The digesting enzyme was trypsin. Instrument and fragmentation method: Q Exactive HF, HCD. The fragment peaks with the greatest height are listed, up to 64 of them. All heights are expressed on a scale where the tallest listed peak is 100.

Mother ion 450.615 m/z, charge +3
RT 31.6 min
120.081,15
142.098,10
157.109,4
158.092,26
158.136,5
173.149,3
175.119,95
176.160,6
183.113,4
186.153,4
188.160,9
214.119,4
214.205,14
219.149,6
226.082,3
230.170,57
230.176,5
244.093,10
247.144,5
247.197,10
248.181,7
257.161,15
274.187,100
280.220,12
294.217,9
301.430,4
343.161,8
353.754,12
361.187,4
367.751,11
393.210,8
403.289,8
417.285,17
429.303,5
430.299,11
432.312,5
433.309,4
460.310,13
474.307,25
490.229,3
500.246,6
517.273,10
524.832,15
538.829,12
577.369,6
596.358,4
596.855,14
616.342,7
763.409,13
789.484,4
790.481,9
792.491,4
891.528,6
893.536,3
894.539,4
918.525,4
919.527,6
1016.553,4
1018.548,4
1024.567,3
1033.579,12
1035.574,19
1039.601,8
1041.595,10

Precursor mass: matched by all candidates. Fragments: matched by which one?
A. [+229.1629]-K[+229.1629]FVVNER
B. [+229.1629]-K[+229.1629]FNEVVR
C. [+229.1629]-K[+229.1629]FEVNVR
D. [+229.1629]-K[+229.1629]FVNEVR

Answer: D
Matched b and y ions stand at 7 for A, 7 for B, 7 for C and 10 for D.

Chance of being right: 99%
Peak labels: 175.12 = y1, 274.19 = y2, 517.27 = y4, 616.34 = y5, 763.41 = y6, 294.22 = b1²⁺, 367.75 = b2²⁺, 417.29 = b3²⁺, 474.31 = b4²⁺, 538.83 = b5²⁺, 157.11 = y1-H2O, 158.09 = y1-NH3, 257.16 = y2-NH3, 500.25 = y4-NH3, 214.12 = VN internal, 219.15 = FV-CO internal, 226.08 = NE-H2O internal, 244.09 = NE internal, 247.14 = FV internal, 343.16 = VNE internal, 361.19 = FVN internal, 490.23 = FVNE internal, 120.08 = imm(F), 230.17 = intact tag